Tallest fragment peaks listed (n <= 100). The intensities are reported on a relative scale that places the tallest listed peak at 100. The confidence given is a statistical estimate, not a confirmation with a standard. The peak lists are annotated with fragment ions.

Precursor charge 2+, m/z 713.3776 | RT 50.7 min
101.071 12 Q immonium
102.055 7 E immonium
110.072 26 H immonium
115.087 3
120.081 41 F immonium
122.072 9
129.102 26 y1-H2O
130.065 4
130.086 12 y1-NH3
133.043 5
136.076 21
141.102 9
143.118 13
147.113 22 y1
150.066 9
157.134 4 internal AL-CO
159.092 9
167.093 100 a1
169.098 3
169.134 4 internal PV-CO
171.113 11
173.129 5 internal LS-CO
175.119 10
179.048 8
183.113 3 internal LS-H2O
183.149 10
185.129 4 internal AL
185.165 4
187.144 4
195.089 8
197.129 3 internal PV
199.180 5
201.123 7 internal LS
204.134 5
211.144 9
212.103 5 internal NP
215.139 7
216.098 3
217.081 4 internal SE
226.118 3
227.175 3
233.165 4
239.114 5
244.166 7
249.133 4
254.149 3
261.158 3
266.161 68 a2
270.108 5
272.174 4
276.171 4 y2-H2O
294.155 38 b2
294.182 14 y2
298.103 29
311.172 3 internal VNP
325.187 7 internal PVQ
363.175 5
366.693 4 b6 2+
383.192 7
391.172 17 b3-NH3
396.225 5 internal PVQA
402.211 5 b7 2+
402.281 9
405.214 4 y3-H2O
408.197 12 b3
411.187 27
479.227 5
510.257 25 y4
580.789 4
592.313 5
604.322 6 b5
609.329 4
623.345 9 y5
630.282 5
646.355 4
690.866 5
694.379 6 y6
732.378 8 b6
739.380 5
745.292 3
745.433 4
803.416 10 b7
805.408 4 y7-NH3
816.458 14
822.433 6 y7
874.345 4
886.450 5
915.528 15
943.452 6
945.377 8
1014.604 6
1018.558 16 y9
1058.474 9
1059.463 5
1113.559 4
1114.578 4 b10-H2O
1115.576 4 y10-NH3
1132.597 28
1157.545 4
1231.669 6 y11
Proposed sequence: H[Carbamidomethyl]VNPVQALSEFK
Confidence in the match: 55%
Alternative assignments: [Carbamidomethyl]-HVNPVQALSEFK (prob. 30%)
Localization is not certain.

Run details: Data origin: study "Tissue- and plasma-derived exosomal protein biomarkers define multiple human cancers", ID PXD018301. Species in the dataset: Homo sapiens and Mus musculus. Sample conditions: strain: 4T1 (breast cancer cell line); material: exosomes from cell culture supernatant; extract: sequential ultracentrifugation, tryptic digest. The proteins were cleaved with trypsin. The technique used to fragment the peptides was HCD.